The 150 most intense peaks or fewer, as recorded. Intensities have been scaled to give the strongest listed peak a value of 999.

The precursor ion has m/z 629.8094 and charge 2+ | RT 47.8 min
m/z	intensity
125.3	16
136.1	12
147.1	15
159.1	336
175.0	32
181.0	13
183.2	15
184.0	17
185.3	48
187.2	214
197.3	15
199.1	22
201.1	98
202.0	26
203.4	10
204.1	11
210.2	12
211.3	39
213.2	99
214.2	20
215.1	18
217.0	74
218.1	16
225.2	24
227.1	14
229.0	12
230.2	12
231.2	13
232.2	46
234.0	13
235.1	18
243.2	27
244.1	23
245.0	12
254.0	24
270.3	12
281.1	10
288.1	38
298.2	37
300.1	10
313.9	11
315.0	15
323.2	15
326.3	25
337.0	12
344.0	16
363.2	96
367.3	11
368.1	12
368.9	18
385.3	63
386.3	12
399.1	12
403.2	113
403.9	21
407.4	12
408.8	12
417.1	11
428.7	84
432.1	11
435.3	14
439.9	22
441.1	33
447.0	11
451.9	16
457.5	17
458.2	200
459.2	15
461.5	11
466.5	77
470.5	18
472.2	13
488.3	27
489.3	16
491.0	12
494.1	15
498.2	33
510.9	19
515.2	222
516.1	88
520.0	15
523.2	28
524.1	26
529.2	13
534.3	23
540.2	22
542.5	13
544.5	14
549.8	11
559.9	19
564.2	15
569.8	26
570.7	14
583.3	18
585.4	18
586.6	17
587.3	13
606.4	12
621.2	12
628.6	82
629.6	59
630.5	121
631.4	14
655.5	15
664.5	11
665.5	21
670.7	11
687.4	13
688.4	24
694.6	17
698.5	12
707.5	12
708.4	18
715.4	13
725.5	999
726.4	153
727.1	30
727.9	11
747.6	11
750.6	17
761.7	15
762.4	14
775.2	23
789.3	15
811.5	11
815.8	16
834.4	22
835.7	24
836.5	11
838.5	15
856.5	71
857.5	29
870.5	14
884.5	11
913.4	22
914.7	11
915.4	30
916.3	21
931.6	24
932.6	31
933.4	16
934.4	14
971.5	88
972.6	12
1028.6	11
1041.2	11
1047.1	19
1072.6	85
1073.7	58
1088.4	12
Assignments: 175.0 [y1 +R], 232.2 [y2 +G], 458.2 [y4 +PE], 515.2 [y5 +G], 725.5 [y7 +PL], 363.2 [y7²⁺], 856.5 [y8 +M], 428.7 [y8²⁺], 971.5 [y9 +D], 1072.6 [y10 +T], 187.2 [b2 +SV], 288.1 [b3 +T], 403.2 [b4 +D], 534.3 [b5 +M], 385.3 [b4-H2O], 159.1 [a2], 386.3 [b4-H2O M+1], 459.2 [y4 M+1], 516.1 [y5 M+1], 857.5 [y8 M+1], 972.6 [y9 M+1], 1073.7 [y10 M+1]
Sequence: SVTDMPLGPEGR - 99%
Molecular formula: C52H87N15O19S
Monoisotopic mass: 1257.6023 Da
Mass error: +1.5 ppm
Backbone bonds with an ion: 8 of 11
Stretches of unproven order: S1-V2, P6-L7, P9-E10

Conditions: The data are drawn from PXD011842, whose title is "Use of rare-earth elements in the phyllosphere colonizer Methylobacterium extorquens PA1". Material from Methylorubrum extorquens PA1 was analysed. Protein cleavage by trypsin. Spectra were acquired by HCD fragmentation; the instrument was Orbitrap Fusion. The fragment scans are low resolution (about ±0.5 m/z).